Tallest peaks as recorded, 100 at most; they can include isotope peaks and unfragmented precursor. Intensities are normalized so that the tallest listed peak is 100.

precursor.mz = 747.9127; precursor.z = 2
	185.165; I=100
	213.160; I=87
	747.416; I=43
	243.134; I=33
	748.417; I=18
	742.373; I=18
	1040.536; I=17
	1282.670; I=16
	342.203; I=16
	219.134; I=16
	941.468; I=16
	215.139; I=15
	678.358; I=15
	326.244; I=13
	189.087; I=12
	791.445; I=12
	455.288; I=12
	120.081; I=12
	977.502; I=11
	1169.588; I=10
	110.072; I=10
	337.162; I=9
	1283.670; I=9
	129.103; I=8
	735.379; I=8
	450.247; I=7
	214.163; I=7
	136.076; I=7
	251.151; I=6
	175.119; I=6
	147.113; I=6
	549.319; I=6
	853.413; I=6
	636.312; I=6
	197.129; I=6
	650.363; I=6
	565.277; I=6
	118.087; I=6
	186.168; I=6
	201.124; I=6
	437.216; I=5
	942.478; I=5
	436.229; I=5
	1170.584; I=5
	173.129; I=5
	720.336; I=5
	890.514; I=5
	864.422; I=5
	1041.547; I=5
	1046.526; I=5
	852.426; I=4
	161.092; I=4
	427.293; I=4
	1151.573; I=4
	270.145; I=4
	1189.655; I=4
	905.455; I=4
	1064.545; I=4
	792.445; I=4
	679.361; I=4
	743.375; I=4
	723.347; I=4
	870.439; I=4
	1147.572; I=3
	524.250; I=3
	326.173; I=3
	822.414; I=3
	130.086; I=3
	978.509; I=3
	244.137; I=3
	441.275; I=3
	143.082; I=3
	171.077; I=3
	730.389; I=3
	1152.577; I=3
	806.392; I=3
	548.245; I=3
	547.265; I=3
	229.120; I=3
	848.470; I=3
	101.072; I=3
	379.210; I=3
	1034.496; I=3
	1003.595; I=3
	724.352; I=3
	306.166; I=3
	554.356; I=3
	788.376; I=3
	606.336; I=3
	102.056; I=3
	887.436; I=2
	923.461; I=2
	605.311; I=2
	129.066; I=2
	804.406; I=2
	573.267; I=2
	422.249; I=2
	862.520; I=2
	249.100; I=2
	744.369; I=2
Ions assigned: immonium Q = 101.072, immonium E = 102.056, immonium H = 110.072, y1 = 118.087, int(ST-CO) = 161.092, int(ST-H2O) = 171.077, a2 = 185.165, a2 M+1 = 186.168, int(ST) = 189.087, y2-H2O = 201.124, b2 = 213.160, b2 M+1 = 214.163, int(LE-CO) = 215.139, y2 = 219.134, int(EV) = 229.120, int(LE) = 243.134, int(LE) M+1 = 244.137, int(HL) = 251.151, y3 = 306.166, b3 = 326.244, int(AQH) = 337.162, int(VLE) = 342.203, int(QHL) = 379.210, a4 = 427.293, int(VAQH) = 436.229, int(HLGE) = 437.216, int(VLEV) = 441.275, int(AQHL) = 450.247, b4 = 455.288, b5 = 554.356, y6 = 605.311, y7 = 742.373, y7 M+1 = 743.375, y8-H2O = 852.426, y8-NH3 = 853.413, a8 = 862.520, y8 = 870.439, b8 = 890.514, y9-H2O = 923.461, y9 = 941.468, y9 M+1 = 942.478, b9 = 1003.595, y10 = 1040.536, y10 M+1 = 1041.547, y11-H2O = 1151.573, y11-H2O M+1 = 1152.577, y11 = 1169.588, y11 M+1 = 1170.584, b11 = 1189.655, y12 = 1282.670, y12 M+1 = 1283.670
Interpretation: LVLEVAQHLGESTV
Match confidence: high, 99%
Monoisotopic mass: 1493.8090 Da; Explained intensity: 66%; Source protein: ATP synthase F(1) complex subunit beta, mitochondrial (ATP5F1B, P06576); Position in protein: 95-108; Precursor neutral mass: 1493.811 Da

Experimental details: The sample material stems from Homo sapiens. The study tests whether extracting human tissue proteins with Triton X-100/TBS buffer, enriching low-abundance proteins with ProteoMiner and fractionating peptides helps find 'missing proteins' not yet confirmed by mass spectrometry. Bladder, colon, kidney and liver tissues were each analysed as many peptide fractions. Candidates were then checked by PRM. Recorded for this sample: material: liver tissue; method: LC-MS/MS, Q Exactive HF. Fragment ions were generated by HCD.